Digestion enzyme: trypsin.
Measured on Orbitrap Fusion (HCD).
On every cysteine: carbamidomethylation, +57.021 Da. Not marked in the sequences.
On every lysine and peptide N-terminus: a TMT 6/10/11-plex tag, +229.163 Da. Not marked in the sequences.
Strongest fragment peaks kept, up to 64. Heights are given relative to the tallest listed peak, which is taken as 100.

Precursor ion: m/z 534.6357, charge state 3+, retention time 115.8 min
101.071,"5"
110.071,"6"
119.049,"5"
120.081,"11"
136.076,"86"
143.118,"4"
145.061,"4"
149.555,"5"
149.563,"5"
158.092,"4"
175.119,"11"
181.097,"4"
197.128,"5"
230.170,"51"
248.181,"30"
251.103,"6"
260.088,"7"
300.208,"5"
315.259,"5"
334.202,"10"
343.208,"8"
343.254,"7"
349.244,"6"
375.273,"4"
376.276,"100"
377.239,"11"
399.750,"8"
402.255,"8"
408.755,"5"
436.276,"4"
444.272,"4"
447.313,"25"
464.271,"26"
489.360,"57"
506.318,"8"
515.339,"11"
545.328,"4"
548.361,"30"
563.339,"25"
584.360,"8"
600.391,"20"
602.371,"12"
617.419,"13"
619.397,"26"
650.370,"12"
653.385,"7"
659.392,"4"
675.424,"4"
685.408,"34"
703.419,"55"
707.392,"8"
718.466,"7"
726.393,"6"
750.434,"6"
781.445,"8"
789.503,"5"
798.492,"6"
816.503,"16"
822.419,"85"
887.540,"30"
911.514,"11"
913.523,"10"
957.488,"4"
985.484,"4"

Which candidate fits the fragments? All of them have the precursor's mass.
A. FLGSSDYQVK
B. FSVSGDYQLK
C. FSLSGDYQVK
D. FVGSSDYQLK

The answer is FSVSGDYQLK, option B.

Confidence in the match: 0.99
Fragment ions: 376.276 y1, 136.076 Y immonium, 822.419 b6, 489.360 y2, 230.170 cleaved tag, 464.271 b2, 563.339 b3, 600.391 y3-NH3, 617.419 y3, 650.370 b4, 377.239 b1, 120.081 F immonium, 707.392 b5, 260.088 int SGD, 349.244 a1, 101.071 Q immonium, 985.484 b7, 545.328 b3-H2O, 436.276 a2, 145.061 int SG, 957.488 a7